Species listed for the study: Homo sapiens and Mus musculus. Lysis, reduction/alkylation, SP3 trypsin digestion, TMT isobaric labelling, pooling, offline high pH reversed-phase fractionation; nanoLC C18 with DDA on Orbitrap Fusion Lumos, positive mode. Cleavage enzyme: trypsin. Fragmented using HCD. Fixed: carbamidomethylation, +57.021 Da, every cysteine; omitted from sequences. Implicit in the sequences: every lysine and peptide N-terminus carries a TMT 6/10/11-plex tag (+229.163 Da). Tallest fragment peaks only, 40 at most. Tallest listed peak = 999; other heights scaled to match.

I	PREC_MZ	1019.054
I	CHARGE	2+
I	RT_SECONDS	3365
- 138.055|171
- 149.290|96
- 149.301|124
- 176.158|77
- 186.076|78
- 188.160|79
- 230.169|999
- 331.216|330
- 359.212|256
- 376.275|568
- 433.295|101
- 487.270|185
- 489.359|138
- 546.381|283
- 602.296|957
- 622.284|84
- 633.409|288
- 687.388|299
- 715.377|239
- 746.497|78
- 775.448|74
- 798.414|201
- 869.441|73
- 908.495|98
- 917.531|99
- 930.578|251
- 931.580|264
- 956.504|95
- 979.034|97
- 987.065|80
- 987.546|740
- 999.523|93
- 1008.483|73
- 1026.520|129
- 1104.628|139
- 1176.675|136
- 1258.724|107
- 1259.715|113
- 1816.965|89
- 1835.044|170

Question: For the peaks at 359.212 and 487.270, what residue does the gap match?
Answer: Subtraction gives 128.058, which matches the residue mass of glutamine (Q) (128.059).

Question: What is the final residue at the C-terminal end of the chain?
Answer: Lysine, i.e. K.

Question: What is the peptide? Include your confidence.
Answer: EQDIM[+15.9949]ASSPSLSGIK (high, 99%)

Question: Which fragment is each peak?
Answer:
376.275	y(1)
489.359	y(2)
546.381	y(3)
633.409	y(4)
746.497	y(5)
930.578	y(7)
1104.628	y(9)
359.212	b(1)
487.270	b(2)
602.296	b(3)
715.377	b(4)
1258.724	y(11)-CH4SO
798.414	b(5)-CH4SO
331.216	a(1)
687.388	a(4)
230.169	intact tag
931.580	y(7) M+1

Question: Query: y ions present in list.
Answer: y1, y2, y3, y4, y5, y7 and y9.

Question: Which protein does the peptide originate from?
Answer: DNA primase large subunit (Prim2, P33610, Mus musculus), residues 163 to 177.

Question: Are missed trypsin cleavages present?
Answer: Missed cleavages: none.

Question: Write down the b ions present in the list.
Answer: b1, b2, b3 and b4.